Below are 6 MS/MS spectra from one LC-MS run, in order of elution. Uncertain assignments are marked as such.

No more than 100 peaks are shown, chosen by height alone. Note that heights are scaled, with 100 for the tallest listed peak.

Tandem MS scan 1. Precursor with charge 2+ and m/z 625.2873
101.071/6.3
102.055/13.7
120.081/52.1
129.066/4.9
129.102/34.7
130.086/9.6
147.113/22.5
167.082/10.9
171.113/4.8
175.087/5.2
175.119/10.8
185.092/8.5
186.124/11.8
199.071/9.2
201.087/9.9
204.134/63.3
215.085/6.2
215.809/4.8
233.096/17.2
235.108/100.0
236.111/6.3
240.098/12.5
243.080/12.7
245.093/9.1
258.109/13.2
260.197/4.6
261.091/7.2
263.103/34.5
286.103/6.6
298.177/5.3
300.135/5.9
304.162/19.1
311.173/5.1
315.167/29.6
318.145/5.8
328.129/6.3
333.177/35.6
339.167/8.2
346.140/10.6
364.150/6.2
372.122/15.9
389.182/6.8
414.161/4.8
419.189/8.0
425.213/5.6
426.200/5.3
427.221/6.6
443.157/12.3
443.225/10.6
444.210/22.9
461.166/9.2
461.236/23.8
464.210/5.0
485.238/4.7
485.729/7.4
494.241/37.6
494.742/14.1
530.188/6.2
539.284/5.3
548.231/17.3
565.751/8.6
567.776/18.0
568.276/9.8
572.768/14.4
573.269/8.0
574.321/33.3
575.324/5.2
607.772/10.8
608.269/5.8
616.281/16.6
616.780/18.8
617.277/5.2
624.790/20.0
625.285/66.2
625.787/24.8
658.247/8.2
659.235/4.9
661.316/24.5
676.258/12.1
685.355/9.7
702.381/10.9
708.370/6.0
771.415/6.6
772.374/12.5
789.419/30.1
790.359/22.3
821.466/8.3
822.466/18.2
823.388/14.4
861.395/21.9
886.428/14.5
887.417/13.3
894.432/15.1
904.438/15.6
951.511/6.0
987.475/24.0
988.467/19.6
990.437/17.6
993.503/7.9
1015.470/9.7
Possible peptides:
#1 DFT(-18.01)DSQLQEGK 0.65
#2 DFTD(-18.01)SQLQEGK 0.20
Measured neutral mass: 1248.560 Da
Peak annotations for the first candidate: 235.11 (a2), 625.29 (prec²⁺), 204.13 (y2), 120.08 (imm F), 494.24 (y9²⁺), 333.18 (y3), 129.10 (y1-H2O), 263.10 (b2), 574.32 (y5), 315.17 (y3-H2O), 625.79 (prec²⁺+i), 987.48 (y9), 461.24 (y4), 444.21 (y4-NH3), 147.11 (y1), 616.78 (prec-NH3²⁺), 567.78 (y10²⁺), 616.28 (prec-H2O²⁺), 904.44 (y8), 886.43 (y8-H2O), 494.74 (y9²⁺+i), 102.06 (imm E), 887.42 (y8-NH3), 258.11 (QE internal), 240.10 (QE-H2O internal), 443.16 (b4-H2O), 676.26 (b6), 186.12 (y2-H2O), 702.38 (y6), 443.23 (y4-H2O), 346.14 (b3), 568.28 (y10²⁺+i), 685.36 (y6-NH3), 130.09 (y1-NH3), 199.07 (T(-18.01)D internal), 461.17 (b4), 245.09 (b2-H2O), 658.25 (b6-H2O), 485.73 (y9-NH3²⁺), 286.10 (T(-18.01)DS internal), 328.13 (b3-H2O), 236.11 (a2+i), 101.07 (imm Q), 530.19 (b5-H2O), 318.15 (a3), 575.32 (y5+i), 617.28 (prec-NH3²⁺+i), 659.24 (b6-NH3), 414.16 (T(-18.01)DSQ internal), 485.24 (y9-H2O²⁺)

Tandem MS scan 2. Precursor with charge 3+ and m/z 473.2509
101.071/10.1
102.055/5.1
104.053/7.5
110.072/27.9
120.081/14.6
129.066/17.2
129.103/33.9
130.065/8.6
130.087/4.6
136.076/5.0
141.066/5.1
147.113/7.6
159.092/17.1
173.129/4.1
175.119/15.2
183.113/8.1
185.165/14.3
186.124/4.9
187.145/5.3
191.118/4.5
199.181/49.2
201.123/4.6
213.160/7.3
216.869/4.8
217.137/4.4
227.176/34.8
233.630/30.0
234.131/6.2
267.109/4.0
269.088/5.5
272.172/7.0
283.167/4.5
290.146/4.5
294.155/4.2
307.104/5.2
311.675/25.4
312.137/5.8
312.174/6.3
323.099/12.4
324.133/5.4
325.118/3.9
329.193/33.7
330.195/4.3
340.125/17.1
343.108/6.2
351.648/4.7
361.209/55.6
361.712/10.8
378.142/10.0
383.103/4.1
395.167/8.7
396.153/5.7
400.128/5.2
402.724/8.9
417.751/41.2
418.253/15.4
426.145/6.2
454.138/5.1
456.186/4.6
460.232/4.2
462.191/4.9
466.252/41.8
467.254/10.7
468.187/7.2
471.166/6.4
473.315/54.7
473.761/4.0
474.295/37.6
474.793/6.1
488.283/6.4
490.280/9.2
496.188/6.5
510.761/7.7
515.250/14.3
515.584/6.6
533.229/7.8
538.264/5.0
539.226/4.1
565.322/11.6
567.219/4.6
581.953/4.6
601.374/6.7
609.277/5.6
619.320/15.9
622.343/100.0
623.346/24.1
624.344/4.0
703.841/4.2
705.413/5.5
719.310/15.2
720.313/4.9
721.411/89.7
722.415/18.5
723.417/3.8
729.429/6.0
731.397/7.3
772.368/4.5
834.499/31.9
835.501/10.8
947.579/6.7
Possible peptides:
#1 AGN(-17.03)NMLLVGVHGPR 0.35
#2 AGNN(-17.03)MLLVGVHGPR 0.35
#3 something unlisted 0.30
Measured neutral mass: 1416.731 Da
Peak annotations for the first candidate: 622.34 (y6), 721.41 (y7), 361.21 (y7²⁺), 199.18 (LL-CO internal), 466.25 (y4), 417.75 (y8²⁺), 227.18 (LL internal), 329.19 (y3), 834.50 (y8), 233.63 (y4²⁺), 110.07 (imm H), 311.68 (y6²⁺), 623.35 (y6+i), 722.42 (y7+i), 129.07 (b2), 340.13 (b4), 418.25 (y8²⁺+i), 175.12 (y1), 185.17 (LV-CO internal), 323.10 (b4-NH3), 565.32 (y5), 361.71 (y7²⁺+i), 835.50 (y8+i), 467.25 (y4+i), 101.07 (a2), 104.05 (imm M), 213.16 (LV internal), 272.17 (y2), 947.58 (y9), 471.17 (b5), 312.17 (y6²⁺+i), 234.13 (y4²⁺+i), 343.11 (N(-17.03)NM internal), 269.09 (GN(-17.03)N internal), 400.13 (GN(-17.03)NM internal), 454.14 (b5-NH3), 567.22 (b6-NH3), 283.17 (y5²⁺), 330.20 (y3+i), 294.16 (GVH internal), 624.34 (y6+2i), 723.42 (y7+2i)

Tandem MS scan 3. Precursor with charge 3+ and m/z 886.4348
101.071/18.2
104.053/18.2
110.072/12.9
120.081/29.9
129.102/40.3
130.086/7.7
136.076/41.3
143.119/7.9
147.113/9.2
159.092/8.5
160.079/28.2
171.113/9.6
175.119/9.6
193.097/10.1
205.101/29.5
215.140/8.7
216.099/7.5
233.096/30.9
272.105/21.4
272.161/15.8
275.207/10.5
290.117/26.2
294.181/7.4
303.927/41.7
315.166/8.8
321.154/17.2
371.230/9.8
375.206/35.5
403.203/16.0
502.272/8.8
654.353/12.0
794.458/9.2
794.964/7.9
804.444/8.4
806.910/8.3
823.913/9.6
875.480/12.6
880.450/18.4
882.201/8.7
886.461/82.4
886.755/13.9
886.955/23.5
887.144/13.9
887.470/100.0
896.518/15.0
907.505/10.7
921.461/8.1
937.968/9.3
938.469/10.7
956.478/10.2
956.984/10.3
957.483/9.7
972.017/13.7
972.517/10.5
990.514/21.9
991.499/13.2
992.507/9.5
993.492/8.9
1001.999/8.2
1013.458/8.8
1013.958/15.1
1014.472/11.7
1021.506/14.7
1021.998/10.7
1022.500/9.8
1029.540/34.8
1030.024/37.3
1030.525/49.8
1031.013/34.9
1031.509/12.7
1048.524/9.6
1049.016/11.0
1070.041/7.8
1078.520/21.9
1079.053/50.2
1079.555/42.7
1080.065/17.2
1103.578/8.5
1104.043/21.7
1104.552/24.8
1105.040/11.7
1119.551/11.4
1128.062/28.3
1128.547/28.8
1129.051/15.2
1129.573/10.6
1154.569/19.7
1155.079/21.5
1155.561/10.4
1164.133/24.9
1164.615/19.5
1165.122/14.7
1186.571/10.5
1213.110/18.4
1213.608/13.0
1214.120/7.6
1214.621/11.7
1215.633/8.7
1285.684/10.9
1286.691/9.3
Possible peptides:
#1 MTGLVDEAIDTKS(+79.97)LLDASEEAIKK 0.90
#2 MTGLVDEAIDT(+79.97)KSLLDASEEAIKK 0.10
Error: -3.5 ppm | Matched intensity: 40% | Backbone bonds with an ion: 12 of 23 | Measured neutral mass: 2656.283 Da | Order taken from the database: M1-T2, D6-E7, A8-D10, T11-L14, S18-I22
Peak annotations for the first candidate: 1079.05 (y20-H3PO4²⁺), 1079.56 (y20-H3PO4²⁺+i), 129.10 (y1-H2O), 375.21 (a4), 1029.54 (y19-H3PO4²⁺), 233.10 (b2), 205.10 (a2), 1128.06 (y20²⁺), 290.12 (b3), 1164.13 (y22-H3PO4²⁺), 990.51 (y9), 1078.52 (y19²⁺), 272.11 (b3-H2O), 880.45 (prec-H2O³⁺), 1213.11 (y22²⁺), 104.05 (imm M), 1080.07 (y20-H3PO4²⁺+2i), 403.20 (b4), 272.16 (TGL internal), 972.02 (y18-H3PO4²⁺), 1213.61 (y22²⁺+i), 875.48 (y8), 1214.62 (y22²⁺+3i), 1119.55 (y20-NH3²⁺), 1285.68 (y12-H3PO4), 907.51 (y17-H3PO4²⁺), 972.52 (y18-H3PO4²⁺+i), 275.21 (y2), 956.98 (y17²⁺+i), 956.48 (y17²⁺), 371.23 (TGLV internal), 957.48 (y17²⁺+2i), 1286.69 (y12-H3PO4+i), 147.11 (y1), 502.27 (b5), 1103.58 (y10), 804.44 (y7), 806.91 (y14²⁺), 130.09 (y1-NH3), 1214.12 (y22²⁺+2i)

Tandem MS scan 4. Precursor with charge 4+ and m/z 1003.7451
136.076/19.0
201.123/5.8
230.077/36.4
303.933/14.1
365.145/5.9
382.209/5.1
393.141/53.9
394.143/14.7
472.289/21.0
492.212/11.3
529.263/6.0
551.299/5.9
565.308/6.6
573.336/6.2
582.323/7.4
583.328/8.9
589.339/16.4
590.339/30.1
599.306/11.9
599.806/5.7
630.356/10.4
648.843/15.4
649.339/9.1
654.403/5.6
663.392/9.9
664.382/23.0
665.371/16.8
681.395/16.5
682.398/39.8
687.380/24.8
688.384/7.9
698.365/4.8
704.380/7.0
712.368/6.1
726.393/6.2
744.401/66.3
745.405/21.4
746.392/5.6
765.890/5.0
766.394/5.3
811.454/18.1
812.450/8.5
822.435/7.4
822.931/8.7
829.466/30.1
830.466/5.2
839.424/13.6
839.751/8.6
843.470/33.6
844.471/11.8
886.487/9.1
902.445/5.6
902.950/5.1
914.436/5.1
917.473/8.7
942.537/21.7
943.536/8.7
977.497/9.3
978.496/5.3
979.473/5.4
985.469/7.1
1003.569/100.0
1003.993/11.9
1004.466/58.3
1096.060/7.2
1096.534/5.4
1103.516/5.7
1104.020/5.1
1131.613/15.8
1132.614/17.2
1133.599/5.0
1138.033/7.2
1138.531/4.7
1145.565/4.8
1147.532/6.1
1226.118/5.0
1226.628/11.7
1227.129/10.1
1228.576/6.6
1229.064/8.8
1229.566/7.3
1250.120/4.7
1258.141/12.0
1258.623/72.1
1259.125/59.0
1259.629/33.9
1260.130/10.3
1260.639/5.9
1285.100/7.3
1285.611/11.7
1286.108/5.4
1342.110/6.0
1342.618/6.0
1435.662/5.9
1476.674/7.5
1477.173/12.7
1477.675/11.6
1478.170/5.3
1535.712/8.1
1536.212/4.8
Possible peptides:
#1 RLGKPEDC(+57.02)AGIVSFLC(+57.02)SEDASYIN(+0.98)GETVVVGGGTPSRL 0.85
#2 something unlisted 0.15
Error: +4.0 ppm | Matched intensity: 32% | Backbone bonds with an ion: 17 of 37 | Measured neutral mass: 4010.951 Da | Order taken from the database: R1-E6, D7-I11, S13-F14, S17-A20, S21-Y22, N24-E26, T27-V28, P35-L38
Peak annotations: 744.40 (y8), 843.47 (y9), 687.38 (y7), 664.38 (b6-NH3), 942.54 (y10), 745.41 (y8+i), 472.29 (y4), 136.08 (imm Y), 681.40 (b6), 648.84 (b12²⁺), 599.31 (b11²⁺), 844.47 (y9+i), 1285.61 (b23²⁺+i), 630.36 (y6), 663.39 (b6-H2O), 649.34 (b12²⁺+i), 943.54 (y10+i), 822.93 (b15²⁺+i), 688.38 (y7+i), 822.44 (b15²⁺), 1285.10 (b23²⁺), 1138.03 (b21-H2O²⁺), 1228.58 (b22²⁺), 726.39 (y8-H2O), 573.34 (y5), 1435.66 (b26²⁺), 1103.52 (b20²⁺), 599.81 (b11²⁺+i), 902.45 (b16²⁺), 1286.11 (b23²⁺+2i), 1096.53 (y22-NH3²⁺), 766.39 (b14²⁺+i), 1104.02 (b20²⁺+i), 902.95 (b16²⁺+i), 765.89 (b14²⁺), 1138.53 (b21-H2O²⁺+i)

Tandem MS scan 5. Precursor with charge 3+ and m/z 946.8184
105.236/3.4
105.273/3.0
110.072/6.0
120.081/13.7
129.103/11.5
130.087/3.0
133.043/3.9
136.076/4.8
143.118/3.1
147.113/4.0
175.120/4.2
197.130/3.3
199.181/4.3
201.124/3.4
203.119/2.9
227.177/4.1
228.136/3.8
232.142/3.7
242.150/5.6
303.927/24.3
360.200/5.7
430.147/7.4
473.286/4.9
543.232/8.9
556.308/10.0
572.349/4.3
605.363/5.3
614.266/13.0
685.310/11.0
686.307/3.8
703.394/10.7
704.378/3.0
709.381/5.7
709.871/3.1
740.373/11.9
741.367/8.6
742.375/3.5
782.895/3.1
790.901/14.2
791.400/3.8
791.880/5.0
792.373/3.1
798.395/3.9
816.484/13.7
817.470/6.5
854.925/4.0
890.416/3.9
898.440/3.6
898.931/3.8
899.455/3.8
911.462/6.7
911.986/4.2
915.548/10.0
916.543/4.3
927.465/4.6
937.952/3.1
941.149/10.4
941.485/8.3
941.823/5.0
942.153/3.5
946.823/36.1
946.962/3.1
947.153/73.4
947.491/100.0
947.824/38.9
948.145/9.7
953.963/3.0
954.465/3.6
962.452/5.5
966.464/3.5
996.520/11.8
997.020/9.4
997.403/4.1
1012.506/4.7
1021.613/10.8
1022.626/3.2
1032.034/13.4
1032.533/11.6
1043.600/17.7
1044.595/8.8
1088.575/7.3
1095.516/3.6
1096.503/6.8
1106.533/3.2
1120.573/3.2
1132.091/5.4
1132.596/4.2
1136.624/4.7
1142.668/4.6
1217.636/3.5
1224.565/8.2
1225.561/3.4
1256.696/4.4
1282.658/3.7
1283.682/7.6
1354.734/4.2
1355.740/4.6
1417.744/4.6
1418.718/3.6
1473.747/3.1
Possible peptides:
#1 C(+39.99)LLDRVPEEEKETNVQVLMVLGAGR 0.70
#2 something unlisted 0.30
Measured neutral mass: 2837.433 Da
Peak annotations: 947.49 (prec³⁺+2i), 947.15 (prec³⁺+i), 947.82 (prec³⁺+3i), 946.82 (prec³⁺), 1043.60 (y10), 816.48 (y8), 740.37 (b6), 703.39 (y7), 941.15 (prec-NH3³⁺), 915.55 (y9), 1044.60 (y10+i), 741.37 (b12²⁺), 941.49 (prec-NH3³⁺+i), 1224.57 (b10), 360.20 (y4), 242.15 (LGA internal), 962.45 (b16²⁺), 941.82 (prec-NH3³⁺+2i), 791.88 (b13²⁺), 473.29 (y5), 1142.67 (y11), 1256.70 (y12), 572.35 (y6), 175.12 (y1), 232.14 (y2), 1282.66 (y23-H2O²⁺), 954.47 (b16-NH3²⁺+i), 1095.52 (b9), 898.44 (b15²⁺), 942.15 (prec-NH3³⁺+3i), 966.46 (b8), 1225.56 (b10+i), 953.96 (b16-NH3²⁺)

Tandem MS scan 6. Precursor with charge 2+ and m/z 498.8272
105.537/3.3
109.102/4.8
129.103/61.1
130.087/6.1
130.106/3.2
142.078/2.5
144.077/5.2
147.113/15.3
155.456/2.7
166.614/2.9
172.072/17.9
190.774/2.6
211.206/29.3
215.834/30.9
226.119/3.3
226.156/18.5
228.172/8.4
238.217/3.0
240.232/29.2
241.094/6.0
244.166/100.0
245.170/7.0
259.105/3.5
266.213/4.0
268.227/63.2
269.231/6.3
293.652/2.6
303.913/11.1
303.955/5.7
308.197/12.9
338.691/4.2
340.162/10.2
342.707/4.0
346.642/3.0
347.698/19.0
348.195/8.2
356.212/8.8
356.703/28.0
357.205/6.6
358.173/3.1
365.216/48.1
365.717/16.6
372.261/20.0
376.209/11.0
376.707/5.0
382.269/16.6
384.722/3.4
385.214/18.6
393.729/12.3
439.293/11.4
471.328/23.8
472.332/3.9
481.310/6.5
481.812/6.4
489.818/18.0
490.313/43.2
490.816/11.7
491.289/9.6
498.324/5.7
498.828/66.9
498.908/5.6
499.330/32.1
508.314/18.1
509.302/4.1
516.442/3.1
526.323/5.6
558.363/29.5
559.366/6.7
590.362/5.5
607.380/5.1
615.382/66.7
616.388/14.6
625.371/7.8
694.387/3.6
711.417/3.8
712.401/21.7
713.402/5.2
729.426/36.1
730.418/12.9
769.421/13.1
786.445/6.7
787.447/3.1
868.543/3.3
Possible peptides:
#1 (+210.20)-GNGSVKPK 0.90
Error: +1.9 ppm | Matched intensity: 76% | Backbone bonds with an ion: 7 of 7 | Measured neutral mass: 995.640 Da | Order taken from the database: none
Peak annotations: 244.17 (y2), 498.83 (prec²⁺), 615.38 (y6), 268.23 (b1), 129.10 (y1-H2O), 365.22 (y7²⁺), 490.31 (prec-NH3²⁺), 729.43 (y7), 499.33 (prec²⁺+i), 558.36 (y5), 240.23 (a1), 356.70 (y7-NH3²⁺), 471.33 (y4), 712.40 (y7-NH3), 372.26 (y3), 226.16 (y2-H2O), 508.31 (b4-H2O), 489.82 (prec-H2O²⁺), 172.07 (NG internal), 365.72 (y7²⁺+i), 382.27 (b2), 147.11 (y1), 616.39 (y6+i), 308.20 (y6²⁺), 490.82 (prec-NH3²⁺+i), 439.29 (b3), 356.21 (y7-H2O²⁺), 228.17 (VK internal), 245.17 (y2+i), 559.37 (y5+i), 357.21 (y7-NH3²⁺+i), 269.23 (b1+i), 130.09 (y1-NH3), 241.09 (NGS-H2O internal), 526.32 (b4), 144.08 (NG-CO internal), 713.40 (y7-NH3+i), 607.38 (b5-H2O), 509.30 (b4-NH3), 472.33 (y4+i), 711.42 (y7-H2O), 259.11 (NGS internal), 130.11 (y1-H2O+i), 358.17 (NGSV internal)

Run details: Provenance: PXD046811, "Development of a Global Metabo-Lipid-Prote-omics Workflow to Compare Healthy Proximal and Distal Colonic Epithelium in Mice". Sample origin: Mus musculus. Proximal and distal colonic epithelium of healthy wild-type mice were compared using a combined metabolomics, lipidomics and proteomics workflow. Each colon region was sampled from four mice in three biopsies each. The proteomics data are label-free. Recorded for this sample: genotype: wild type; health: healthy. Protease: trypsin. For these measurements the instrument was Q Exactive HF-X and fragmentation was done by HCD.